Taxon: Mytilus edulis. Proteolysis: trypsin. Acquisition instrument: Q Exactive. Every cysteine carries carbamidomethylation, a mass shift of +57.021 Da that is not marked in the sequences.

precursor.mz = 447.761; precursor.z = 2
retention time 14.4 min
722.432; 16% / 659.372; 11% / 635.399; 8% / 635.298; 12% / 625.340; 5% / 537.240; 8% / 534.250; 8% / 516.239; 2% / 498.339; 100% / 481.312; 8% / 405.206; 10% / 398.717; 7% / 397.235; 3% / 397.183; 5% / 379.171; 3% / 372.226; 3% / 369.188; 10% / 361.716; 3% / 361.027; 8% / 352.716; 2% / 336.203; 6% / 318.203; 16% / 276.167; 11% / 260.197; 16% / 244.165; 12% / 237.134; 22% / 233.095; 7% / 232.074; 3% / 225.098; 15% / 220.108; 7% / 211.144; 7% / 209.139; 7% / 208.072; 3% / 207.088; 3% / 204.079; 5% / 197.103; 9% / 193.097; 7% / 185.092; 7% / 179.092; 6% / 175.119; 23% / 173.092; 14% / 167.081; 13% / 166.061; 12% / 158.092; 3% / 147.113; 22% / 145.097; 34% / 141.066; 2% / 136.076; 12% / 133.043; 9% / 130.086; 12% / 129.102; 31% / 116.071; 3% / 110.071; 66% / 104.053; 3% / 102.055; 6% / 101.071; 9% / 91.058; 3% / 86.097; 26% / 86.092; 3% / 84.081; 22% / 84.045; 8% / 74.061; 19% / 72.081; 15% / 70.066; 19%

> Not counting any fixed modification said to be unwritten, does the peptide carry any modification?
No, none.

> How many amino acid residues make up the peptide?
8 residues.

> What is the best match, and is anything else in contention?
TASHPLLR
Assignment confidence: 0.99

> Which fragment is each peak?
70.066: imm. P
74.061: a1
86.097: imm. L/I
110.071: imm. H
145.097: a2
158.092: y1-NH3
173.092: b2
175.119: y1
197.103: internal SH-CO
207.088: internal SH-H2O
211.144: internal PL
225.098: internal SH
318.203: y5 2+
352.716: y6-H2O 2+
361.716: y6 2+
369.188: a4
379.171: b4-H2O
397.183: b4
397.235: y7 2+
481.312: y4-NH3
498.339: y4
635.399: y5
722.432: y6

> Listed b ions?
b2 and b4.

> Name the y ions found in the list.
y1, y4, y5, y6 and y7.